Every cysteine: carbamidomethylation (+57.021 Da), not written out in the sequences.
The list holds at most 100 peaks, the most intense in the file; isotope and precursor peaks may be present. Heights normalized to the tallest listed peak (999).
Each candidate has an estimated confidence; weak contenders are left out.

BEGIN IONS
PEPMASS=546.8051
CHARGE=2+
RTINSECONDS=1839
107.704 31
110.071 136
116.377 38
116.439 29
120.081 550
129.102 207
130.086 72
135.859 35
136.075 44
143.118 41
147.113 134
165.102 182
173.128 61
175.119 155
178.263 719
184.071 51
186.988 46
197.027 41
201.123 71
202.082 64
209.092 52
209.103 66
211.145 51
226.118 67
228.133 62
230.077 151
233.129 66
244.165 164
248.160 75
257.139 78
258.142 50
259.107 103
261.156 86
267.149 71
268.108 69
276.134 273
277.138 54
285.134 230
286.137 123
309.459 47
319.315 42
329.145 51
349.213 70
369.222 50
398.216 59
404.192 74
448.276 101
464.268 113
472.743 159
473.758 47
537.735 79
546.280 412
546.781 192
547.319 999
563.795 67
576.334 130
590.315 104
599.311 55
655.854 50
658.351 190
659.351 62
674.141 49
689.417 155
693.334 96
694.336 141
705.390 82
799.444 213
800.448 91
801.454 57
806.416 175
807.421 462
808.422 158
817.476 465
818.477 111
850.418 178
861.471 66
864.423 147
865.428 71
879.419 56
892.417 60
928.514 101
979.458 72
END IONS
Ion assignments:
  120.081 immonium F
  129.102 y1-18
  130.086 y1-17
  147.113 y1
  248.160 y2
  259.107 b2-17
  276.134 b2
  277.138 b2+i
  404.192 b3
  448.276 y4
  464.268 y8-18^2
  576.334 y5
  689.417 y6
  817.476 y7
  818.477 y7+i
  928.514 y8-17
Call: FQQIQTVTK
ID confidence: almost certain, 99%
Lower-ranked matches: -
PTMs: none
Chemical formula: C49H81N13O15
Theoretical neutral mass: 1091.5975 Da
Termini: one end was not made by the enzyme
Order taken from the database: F1-Q2, T6-V7

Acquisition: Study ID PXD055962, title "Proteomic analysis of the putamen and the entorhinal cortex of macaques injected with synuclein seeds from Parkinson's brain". The sample: organism: Papio (baboon). Protease: trypsin. Spectra were recorded on Orbitrap Fusion Lumos using HCD fragmentation.